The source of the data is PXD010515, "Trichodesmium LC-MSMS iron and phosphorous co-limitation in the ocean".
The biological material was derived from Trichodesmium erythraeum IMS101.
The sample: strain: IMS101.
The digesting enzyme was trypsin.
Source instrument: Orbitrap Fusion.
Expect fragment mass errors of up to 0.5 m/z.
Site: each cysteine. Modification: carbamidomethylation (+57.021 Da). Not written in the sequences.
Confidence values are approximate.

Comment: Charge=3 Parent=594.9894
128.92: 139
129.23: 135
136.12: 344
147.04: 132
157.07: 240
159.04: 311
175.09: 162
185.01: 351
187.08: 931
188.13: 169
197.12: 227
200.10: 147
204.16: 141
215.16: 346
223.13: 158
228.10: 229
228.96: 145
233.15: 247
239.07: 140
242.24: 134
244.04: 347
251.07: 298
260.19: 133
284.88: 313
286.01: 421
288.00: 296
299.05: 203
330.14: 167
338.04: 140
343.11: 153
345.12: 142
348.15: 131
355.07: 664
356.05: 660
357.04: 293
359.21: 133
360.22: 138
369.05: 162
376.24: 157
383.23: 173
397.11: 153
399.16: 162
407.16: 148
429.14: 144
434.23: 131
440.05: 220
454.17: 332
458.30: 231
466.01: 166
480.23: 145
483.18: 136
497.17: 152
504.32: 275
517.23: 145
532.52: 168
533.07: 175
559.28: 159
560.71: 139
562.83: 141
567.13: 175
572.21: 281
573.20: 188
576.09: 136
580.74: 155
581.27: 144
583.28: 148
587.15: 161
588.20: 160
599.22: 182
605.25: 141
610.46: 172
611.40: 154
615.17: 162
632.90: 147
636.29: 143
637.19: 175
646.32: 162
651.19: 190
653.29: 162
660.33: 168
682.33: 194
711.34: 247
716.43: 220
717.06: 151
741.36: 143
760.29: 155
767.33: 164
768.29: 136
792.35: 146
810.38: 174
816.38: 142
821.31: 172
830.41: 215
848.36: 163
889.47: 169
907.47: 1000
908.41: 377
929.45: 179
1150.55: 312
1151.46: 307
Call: TIASFINEPVTLHGAGR
Reliability: secure
Chemical formula: C79H127N23O24; Calculated mass: 1781.9424 Da; Share of listed intensity explained: 26%; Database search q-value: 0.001; Source protein: tRNA pseudouridine synthase A (truA, Q110D3); Protein positions: 41-57; Residues whose order the peaks leave open: T1-I2, A3-I6, N7-E8, T11-L12, G14-G16
Annotation: [(157.07, "y1-H2O"), (175.09, "y1"), (187.08, "a2"), (197.12, "b2-H2O"), (215.16, "b2"), (343.11, "y4-NH3"), (355.07, "b4-H2O"), (360.22, "y4"), (454.17, "y9^2"), (480.23, "y5-NH3"), (497.17, "y5"), (711.34, "y7"), (810.38, "y8"), (907.47, "y9"), (908.41, "y9 13C"), (1150.55, "y11")]